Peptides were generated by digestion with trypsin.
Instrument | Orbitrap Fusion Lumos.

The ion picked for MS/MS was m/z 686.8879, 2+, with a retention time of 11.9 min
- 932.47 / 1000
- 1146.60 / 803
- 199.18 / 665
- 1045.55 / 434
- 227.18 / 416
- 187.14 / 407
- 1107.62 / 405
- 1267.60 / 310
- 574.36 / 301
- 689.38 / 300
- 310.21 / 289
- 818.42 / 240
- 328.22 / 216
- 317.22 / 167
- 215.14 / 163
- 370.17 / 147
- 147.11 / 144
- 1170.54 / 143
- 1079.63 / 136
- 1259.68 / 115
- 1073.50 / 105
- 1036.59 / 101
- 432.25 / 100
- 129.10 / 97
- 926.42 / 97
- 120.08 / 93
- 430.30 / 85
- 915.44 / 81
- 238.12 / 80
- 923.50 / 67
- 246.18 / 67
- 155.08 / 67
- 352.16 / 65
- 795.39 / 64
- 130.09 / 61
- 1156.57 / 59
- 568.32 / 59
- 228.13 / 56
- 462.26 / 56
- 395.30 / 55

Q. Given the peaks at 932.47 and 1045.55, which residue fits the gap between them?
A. The gap amounts to 113.08; the matching residue is leucine or isoleucine (L/I) at residue mass 113.08.

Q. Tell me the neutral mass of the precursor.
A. Subtract 1.00728 from the m/z and multiply the result by 2: 1371.761 Da.

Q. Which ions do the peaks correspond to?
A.
147.11,y1+
317.22,y3+
430.30,y4+
574.36,y6+
689.38,y7+
818.42,y8+
932.47,y9+
1045.55,y10+
1146.60,y11+
1259.68,y12+
227.18,b2+
328.22,b3+
129.10,y1-H2O+
130.09,y1-NH3+
915.44,y9-NH3+
310.21,b3-H2O+
199.18,a2+
187.14,internal LT-CO
215.14,internal LT
228.13,internal IN

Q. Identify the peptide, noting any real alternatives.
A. ILTINEDGSLGLK
Confidence: very high
Likely interfering peptide: RKPADLQNLAPGTNPPFMTFDGEVK/4 at m/z 686.60, with y2+ 246.18, y4+ 432.25, b5+ 568.32, y7+ 795.39, b8+ 923.50, b9+ 1036.59, y9+ 1073.50, b10+ 1107.62, y11+ 1267.60